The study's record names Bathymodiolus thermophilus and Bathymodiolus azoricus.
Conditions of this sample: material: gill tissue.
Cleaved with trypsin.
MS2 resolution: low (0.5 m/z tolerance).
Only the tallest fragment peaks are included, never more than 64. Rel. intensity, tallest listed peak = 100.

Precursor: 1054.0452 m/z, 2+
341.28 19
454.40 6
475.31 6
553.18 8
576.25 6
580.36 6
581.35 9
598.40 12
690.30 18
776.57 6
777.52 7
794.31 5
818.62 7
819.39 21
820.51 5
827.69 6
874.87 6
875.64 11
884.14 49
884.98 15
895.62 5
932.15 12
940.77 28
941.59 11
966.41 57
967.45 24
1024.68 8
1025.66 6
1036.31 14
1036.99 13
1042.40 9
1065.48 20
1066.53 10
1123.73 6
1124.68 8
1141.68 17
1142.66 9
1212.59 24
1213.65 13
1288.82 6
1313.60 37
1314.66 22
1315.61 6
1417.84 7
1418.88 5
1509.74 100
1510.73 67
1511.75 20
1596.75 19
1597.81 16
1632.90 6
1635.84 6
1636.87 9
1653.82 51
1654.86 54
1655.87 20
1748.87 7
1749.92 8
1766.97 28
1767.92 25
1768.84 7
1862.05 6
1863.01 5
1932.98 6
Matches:
  NLIIGSPVTFVFENTGGDAR | 0.99
Modifications: none
Molecular formula: C94H147N25O30
Precursor error: +0.6 ppm
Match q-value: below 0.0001
Precursor neutral mass: 2106.076 Da
Order taken from the database: N1-L2, P7-V8, G16-A19
Fragment assignments:
341.28 19 b3
454.40 6 b4
475.31 6 y5
553.18 8 ?
576.25 6 y6
580.36 6 b6-H2O
581.35 9 b6-NH3
598.40 12 b6
690.30 18 y7
776.57 6 b8-H2O
777.52 7 b8-NH3
794.31 5 ?
818.62 7 y16-H2O++
819.39 21 y8
820.51 5 y8 13C
827.69 6 y16++
874.87 6 y17-H2O++
875.64 11 ?
884.14 49 y17++
884.98 15 ?
895.62 5 b9
932.15 12 ?
940.77 28 y18++
941.59 11 ?
966.41 57 y9
967.45 24 y9 13C
1024.68 8 b10-H2O
1025.66 6 ?
1036.31 14 ?
1036.99 13 ?
1042.40 9 ?
1065.48 20 y10
1066.53 10 y10 13C
1123.73 6 b11-H2O
1124.68 8 b11-NH3
1141.68 17 b11
1142.66 9 b11 13C
1212.59 24 y11
1213.65 13 y11 13C
1288.82 6 b12
1313.60 37 y12
1314.66 22 y12 13C
1315.61 6 ?
1417.84 7 b13
1418.88 5 b13 13C
1509.74 100 y14
1510.73 67 y14 13C
1511.75 20 ?
1596.75 19 y15
1597.81 16 y15 13C
1632.90 6 b15
1635.84 6 y16-H2O
1636.87 9 ?
1653.82 51 y16
1654.86 54 y16 13C
1655.87 20 ?
1748.87 7 y17-H2O
1749.92 8 ?
1766.97 28 y17
1767.92 25 y17 13C
1768.84 7 ?
1862.05 6 ?
1863.01 5 ?
1932.98 6 b19